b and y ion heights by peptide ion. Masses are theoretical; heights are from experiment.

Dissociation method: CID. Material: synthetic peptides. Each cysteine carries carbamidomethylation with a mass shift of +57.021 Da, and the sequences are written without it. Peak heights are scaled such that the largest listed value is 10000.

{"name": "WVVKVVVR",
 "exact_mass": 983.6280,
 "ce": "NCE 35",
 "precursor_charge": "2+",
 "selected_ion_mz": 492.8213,
 "mz_array": [175.119, 236.666, 257.163, 274.187, 286.155, 300.713, 350.247, 356.231, 373.256, 385.223, 399.782, 405.765, 472.324, 513.318, 600.419, 612.387, 699.488, 711.455, 798.556, 810.524],
 "intensity_array": [632, 15, 269, 313, 3428, 344, 1547, 290, 1475, 977, 977, 216, 4119, 241, 4036, 743, 10000, 584, 625, 638],
 "ann": ["y1", "y4(2+)", "b4(2+)", "y2", "b2", "y5(2+)", "y6(2+)", "b6(2+)", "y3", "b3", "y7(2+)", "b7(2+)", "y4", "b4", "y5", "b5", "y6", "b6", "y7", "b7"]}

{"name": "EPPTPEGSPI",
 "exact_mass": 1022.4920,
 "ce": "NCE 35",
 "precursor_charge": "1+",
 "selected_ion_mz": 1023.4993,
 "mz_array": [316.187, 373.208, 425.203, 522.256, 599.304, 651.298, 700.351, 708.320, 795.352, 797.404, 892.405, 894.457],
 "intensity_array": [34, 72, 1460, 64, 10000, 120, 69, 255, 3755, 2983, 122, 401],
 "ann": ["y3", "y4", "b4", "b5", "y6", "b6", "y7", "b7", "b8", "y8", "b9", "y9"]}

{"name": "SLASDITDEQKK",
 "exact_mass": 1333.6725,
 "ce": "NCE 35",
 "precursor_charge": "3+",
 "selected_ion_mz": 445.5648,
 "mz_array": [138.108, 147.113, 201.123, 202.137, 272.160, 275.208, 324.172, 359.193, 403.266, 431.237, 474.219, 488.751, 532.309, 587.304, 594.791, 624.328, 647.336, 688.351, 748.384, 803.378, 861.468, 932.421, 976.495, 1060.479],
 "intensity_array": [24, 138, 10000, 1110, 958, 95, 268, 251, 174, 1259, 229, 889, 8999, 104, 48, 1893, 302, 33, 201, 38, 70, 17, 24, 5],
 "ann": ["y2(2+)", "y1", "b2", "y3(2+)", "b3", "y2", "y5(2+)", "b4", "y3", "y7(2+)", "b5", "y8(2+)", "y4", "b6", "b11(2+)", "y11(2+)", "y5", "b7", "y6", "b8", "y7", "b9", "y8", "b10"]}

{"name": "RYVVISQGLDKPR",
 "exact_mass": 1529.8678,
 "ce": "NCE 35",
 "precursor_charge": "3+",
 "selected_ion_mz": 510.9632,
 "mz_array": [175.119, 200.637, 210.124, 258.150, 259.658, 272.172, 314.692, 316.200, 320.172, 343.203, 359.716, 400.267, 407.233, 419.240, 450.749, 452.256, 515.294, 518.309, 556.825, 566.311, 606.359, 628.378, 630.359, 631.393, 678.885, 685.399, 687.891, 718.425, 813.458, 846.483, 900.490, 903.505, 1013.574, 1016.589, 1112.642, 1131.616, 1211.711, 1259.711, 1374.774],
 "intensity_array": [800, 1854, 56, 501, 127, 3289, 1202, 623, 169, 3630, 1098, 5259, 638, 1896, 4045, 1637, 3794, 8018, 349, 168, 350, 3286, 576, 9600, 432, 10000, 1307, 3120, 1154, 1788, 2032, 2603, 211, 503, 39, 2013, 5, 9, 4],
 "ann": ["y1", "y3(2+)", "b3(2+)", "y4(2+)", "b4(2+)", "y2", "y5(2+)", "b5(2+)", "b2", "y6(2+)", "b6(2+)", "y3", "y7(2+)", "b3", "y8(2+)", "b8(2+)", "y4", "b4", "y10(2+)", "b10(2+)", "y11(2+)", "y5", "b11(2+)", "b5", "b12(2+)", "y6", "y12(2+)", "b6", "y7", "b7", "y8", "b8", "y9", "b9", "y10", "b10", "y11", "b11", "y12"]}

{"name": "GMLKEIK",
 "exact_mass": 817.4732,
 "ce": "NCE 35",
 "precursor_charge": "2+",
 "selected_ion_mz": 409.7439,
 "mz_array": [147.113, 189.069, 215.628, 259.171, 260.197, 280.149, 302.153, 315.713, 381.233, 389.239, 430.248, 517.334, 559.291, 630.419, 672.375, 761.459],
 "intensity_array": [1625, 1364, 24, 41, 10000, 14, 568, 2678, 973, 775, 2279, 2549, 9746, 5518, 2355, 14],
 "ann": ["y1", "b2", "b4(2+)", "y4(2+)", "y2", "b5(2+)", "b3", "y5(2+)", "y6(2+)", "y3", "b4", "y4", "b5", "y5", "b6", "y6"]}